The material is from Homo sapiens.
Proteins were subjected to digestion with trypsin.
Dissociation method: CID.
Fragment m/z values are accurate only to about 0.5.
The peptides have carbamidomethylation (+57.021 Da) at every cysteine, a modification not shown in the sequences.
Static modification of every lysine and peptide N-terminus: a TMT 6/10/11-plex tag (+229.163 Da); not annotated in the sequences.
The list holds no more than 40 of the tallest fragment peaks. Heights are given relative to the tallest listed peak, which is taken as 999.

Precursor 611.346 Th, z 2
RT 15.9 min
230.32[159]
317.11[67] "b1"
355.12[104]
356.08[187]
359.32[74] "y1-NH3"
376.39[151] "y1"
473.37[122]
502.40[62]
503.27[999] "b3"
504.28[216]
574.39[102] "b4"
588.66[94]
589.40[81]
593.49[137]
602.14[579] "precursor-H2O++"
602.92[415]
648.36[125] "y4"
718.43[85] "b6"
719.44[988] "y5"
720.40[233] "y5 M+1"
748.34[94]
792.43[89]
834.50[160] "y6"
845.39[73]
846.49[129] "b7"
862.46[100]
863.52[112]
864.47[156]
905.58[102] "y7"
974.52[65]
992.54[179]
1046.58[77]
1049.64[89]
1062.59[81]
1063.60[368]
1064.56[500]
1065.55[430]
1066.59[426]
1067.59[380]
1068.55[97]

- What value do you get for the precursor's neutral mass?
  1220.677 Da, which is the difference m/z − 1.00728 multiplied by 2.

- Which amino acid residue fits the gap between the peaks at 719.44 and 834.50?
  The gap amounts to 115.06; the matching residue is aspartate (D) at residue mass 115.03.

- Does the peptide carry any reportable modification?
  No.

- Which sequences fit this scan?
  SADAGSQK [99%]

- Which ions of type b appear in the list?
  b1, b3, b4, b6 and b7.

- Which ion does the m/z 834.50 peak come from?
  The ion y6 gives the peak at m/z 834.50; it corresponds to the last 6 residues (DAGSQK), charge 1+.

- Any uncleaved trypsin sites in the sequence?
  Zero.